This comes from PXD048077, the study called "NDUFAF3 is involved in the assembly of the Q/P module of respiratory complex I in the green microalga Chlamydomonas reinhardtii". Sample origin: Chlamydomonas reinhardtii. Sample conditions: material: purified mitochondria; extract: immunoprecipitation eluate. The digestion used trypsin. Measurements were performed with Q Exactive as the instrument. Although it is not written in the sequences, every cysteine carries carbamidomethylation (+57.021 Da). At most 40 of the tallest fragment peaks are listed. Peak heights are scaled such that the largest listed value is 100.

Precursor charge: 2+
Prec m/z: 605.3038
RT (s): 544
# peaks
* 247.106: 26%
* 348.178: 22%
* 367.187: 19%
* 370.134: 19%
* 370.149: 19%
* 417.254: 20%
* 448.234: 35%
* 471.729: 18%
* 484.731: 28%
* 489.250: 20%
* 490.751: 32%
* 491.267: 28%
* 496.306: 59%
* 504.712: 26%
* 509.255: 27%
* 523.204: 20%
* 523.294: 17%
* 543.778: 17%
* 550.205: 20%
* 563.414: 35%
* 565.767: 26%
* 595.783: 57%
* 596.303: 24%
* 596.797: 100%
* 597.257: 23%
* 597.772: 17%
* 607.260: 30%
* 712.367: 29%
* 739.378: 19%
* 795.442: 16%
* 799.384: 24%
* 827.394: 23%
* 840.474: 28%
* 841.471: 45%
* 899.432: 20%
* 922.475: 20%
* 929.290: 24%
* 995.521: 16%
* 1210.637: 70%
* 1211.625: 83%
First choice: DTH[+15.9949]KSEIAHR
ID confidence: possible, 40%
Competing matches: something unlisted - possible, 60%
Observed mass: 1208.593 Da
Identified fragments: y6-NH3++ 348.18 | b3 370.13 | y4 496.31 | precursor-H2O++ 596.30 | precursor-NH3++ 596.80 | y6 712.37 | b7 827.39 | y7 840.47